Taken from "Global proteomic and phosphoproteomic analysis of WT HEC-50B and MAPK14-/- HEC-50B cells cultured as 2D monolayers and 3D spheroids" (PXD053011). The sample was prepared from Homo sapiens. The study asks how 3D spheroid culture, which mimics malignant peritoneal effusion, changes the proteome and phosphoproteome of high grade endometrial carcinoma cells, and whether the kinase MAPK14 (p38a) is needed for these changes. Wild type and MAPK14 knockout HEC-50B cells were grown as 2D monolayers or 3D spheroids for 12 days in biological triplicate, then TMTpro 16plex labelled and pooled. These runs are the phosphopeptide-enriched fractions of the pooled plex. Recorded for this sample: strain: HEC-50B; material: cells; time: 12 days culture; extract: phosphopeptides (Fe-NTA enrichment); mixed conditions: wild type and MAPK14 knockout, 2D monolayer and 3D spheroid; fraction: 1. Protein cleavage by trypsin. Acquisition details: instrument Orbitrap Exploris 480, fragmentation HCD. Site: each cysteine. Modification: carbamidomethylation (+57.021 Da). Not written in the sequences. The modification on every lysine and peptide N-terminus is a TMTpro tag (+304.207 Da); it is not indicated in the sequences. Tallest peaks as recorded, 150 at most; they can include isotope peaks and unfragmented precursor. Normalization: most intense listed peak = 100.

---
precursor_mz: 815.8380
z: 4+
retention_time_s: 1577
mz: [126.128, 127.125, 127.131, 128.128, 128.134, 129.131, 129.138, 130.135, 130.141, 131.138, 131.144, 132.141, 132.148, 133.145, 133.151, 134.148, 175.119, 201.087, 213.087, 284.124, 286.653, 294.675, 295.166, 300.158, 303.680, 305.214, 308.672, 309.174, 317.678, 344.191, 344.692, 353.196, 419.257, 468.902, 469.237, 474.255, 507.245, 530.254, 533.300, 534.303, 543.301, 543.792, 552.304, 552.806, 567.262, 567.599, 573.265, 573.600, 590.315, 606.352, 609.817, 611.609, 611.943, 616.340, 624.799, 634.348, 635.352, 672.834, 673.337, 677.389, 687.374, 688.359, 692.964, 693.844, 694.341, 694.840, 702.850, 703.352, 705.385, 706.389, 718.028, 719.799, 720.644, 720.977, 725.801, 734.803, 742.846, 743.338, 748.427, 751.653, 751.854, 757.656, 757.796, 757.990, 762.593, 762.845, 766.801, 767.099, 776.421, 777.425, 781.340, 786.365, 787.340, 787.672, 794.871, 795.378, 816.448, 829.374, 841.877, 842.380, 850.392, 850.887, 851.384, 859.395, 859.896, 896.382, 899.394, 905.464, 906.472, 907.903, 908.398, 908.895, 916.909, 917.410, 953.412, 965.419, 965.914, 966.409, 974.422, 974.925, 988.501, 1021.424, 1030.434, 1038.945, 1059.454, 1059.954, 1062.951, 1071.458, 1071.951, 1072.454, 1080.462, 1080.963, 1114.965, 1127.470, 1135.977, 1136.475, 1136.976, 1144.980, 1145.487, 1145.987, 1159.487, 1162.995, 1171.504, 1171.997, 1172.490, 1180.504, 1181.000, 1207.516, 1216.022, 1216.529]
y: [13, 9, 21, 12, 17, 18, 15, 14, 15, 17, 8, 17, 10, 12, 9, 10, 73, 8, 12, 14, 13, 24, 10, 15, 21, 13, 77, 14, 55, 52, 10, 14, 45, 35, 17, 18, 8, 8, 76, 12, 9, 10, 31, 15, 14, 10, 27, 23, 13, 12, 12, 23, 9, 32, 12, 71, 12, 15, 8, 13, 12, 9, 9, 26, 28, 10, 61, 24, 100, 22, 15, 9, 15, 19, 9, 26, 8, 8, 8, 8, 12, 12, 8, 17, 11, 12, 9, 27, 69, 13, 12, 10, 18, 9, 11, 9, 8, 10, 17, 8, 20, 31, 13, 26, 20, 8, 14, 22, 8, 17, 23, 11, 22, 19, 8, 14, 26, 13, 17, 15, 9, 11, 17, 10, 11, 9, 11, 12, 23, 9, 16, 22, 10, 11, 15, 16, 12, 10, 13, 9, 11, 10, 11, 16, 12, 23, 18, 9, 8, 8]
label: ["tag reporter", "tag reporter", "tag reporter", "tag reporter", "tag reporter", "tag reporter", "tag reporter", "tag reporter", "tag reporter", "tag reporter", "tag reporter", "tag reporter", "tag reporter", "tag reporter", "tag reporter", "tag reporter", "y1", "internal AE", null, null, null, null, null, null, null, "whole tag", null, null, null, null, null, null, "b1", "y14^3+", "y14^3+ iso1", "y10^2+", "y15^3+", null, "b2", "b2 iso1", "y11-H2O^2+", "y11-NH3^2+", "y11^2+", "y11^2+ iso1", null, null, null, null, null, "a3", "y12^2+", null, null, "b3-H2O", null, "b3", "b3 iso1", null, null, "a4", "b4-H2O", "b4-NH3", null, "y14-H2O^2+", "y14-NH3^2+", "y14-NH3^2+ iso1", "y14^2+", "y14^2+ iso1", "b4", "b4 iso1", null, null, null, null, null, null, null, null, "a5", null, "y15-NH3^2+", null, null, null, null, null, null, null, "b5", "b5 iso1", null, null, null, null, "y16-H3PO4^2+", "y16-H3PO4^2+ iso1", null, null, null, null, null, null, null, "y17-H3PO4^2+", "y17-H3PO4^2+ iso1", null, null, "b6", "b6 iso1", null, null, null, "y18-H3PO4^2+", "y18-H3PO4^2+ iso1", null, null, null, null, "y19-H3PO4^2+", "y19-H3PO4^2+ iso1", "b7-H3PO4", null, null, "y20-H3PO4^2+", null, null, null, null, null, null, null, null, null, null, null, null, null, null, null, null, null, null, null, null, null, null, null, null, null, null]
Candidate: NNTAAET[Phospho]EDDES[Phospho]DGEDRGGGTSGSLRR (95%)
Elemental formula: C113[13C]7H197N39[15N]2O61P2
Calculated mass: 3259.3224 Da
Protein: Nipped-B-like protein (NIPBL, Q6KC79)
Observed mass: 3259.323 Da